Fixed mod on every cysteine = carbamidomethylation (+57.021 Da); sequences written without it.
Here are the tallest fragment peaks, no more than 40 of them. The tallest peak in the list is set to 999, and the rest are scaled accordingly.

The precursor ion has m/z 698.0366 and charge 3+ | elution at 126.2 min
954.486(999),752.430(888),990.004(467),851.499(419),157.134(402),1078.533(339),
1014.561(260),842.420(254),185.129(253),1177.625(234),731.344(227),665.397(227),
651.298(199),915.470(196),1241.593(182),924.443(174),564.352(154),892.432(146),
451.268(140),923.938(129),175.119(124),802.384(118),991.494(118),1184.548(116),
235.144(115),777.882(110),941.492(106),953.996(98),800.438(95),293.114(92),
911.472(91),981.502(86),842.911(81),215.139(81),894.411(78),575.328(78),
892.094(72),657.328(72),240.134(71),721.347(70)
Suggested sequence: LASFRPQN(deam)YYVSTLYLR
P(correct): 98%
Could also be: none in contention
Precursor error: +4.3 ppm | Share of listed intensity explained: 68% | From protein: Uncharacterized protein (aq_199, O66578) | Location: 11-27 | Neutral mass: 2091.088 Da | Residues whose order the peaks leave open: S3-R5, P6-Q7, Y15-L16
Assignments: 157.134 -> a2, 175.119 -> y1, 185.129 -> b2, 215.139 -> int TL, 451.268 -> y3, 564.352 -> y4, 575.328 -> b5, 665.397 -> y5, 752.430 -> y6, 800.438 -> b7, 851.499 -> y7, 915.470 -> b8, 954.486 -> y15²⁺, 990.004 -> y16²⁺, 1014.561 -> y8, 1078.533 -> b9, 1177.625 -> y9, 1241.593 -> b10

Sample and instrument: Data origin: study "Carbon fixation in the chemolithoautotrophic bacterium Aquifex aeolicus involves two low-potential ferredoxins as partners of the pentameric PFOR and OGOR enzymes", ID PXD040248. Sample origin: Aquifex aeolicus. Experimental condition: strain: VF5; material: cells; medium: SME mineral medium with H2/CO2 and thiosulfate; time: late exponential phase; extract: soluble fraction. The sample was digested using trypsin. The instrument was Q Exactive, and the fragmentation method was HCD.